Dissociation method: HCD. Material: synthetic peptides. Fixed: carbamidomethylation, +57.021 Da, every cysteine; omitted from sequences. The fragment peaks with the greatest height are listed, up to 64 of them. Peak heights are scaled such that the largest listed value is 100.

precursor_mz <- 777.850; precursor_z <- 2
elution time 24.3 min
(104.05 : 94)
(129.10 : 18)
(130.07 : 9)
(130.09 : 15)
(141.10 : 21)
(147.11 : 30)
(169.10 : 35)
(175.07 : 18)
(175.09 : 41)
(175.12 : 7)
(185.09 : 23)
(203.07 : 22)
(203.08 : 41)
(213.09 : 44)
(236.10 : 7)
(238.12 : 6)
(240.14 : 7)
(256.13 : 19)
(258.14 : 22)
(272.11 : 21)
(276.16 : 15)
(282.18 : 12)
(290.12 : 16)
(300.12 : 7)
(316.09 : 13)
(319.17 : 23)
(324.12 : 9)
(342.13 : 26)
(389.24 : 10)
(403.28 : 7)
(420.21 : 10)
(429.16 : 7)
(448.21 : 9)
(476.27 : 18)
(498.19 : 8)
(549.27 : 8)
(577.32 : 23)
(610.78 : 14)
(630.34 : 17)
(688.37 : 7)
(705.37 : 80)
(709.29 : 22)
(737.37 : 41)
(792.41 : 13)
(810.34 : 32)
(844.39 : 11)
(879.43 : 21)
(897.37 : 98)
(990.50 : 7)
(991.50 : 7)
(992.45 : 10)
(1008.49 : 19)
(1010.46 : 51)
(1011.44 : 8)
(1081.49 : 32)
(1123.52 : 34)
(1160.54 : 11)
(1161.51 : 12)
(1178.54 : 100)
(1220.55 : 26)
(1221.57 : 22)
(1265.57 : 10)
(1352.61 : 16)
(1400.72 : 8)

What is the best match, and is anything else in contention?
  MASSPALSTCTESGR [very likely, 90%]

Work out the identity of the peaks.
175.12 y1 | 319.17 y3 | 448.21 y4 | 549.27 y5 | 709.29 y6 | 810.34 y7 | 897.37 y8 | 1010.46 y9 | 1081.49 y10 | 1178.54 y11 | 1265.57 y12 | 1352.61 y13 | 203.08 b2 | 290.12 b3 | 992.45 y9-H2O | 1160.54 y11-H2O | 1161.51 y11-NH3 | 272.11 b3-H2O | 175.09 a2 | 141.10 PA-CO internal | 169.10 PA internal | 175.07 SS internal | 185.09 SP internal | 238.12 SPA-H2O internal | 256.13 SPA internal | 282.18 PAL internal | 104.05 immonium M